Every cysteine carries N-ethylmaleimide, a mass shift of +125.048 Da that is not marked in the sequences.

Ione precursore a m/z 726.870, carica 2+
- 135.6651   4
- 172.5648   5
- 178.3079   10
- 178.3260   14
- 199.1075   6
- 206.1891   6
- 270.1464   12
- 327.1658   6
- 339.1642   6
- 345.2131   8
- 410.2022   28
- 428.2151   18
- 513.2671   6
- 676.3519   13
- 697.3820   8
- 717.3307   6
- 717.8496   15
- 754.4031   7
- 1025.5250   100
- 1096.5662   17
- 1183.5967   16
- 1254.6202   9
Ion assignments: 345.2131 (y3 +PTK); 697.3820 (y7); 754.4031 (y8 +G); 1025.5250 (y11 +PSS); 513.2671 (y11++); 1096.5662 (y12 +A); 1183.5967 (y13 +S); 1254.6202 (y14 +A); 676.3519 (y15++ +P); 199.1075 (b2 +TP); 270.1464 (b3 +A); 428.2151 (b5 +SA); 339.1642 (b4-H2O); 410.2022 (b5-H2O); 327.1658 (internal PASA)
First choice: TPASAPSSGPPGTPTK [confident, 99%]
Explained intensity: 81%
Bonds covered: 8 of 15
Neutral mass: 1451.725 Da

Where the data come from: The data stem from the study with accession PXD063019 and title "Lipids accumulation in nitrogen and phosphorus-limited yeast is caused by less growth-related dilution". Species listed for the study: Yarrowia lipolytica and Rhodotorula toruloides. Sample conditions: strain: IFO0880; material: cells; method: label-free data-dependent acquisition, Orbitrap Fusion Lumos. Proteins were cut into peptides with trypsin. Dissociation method: HCD.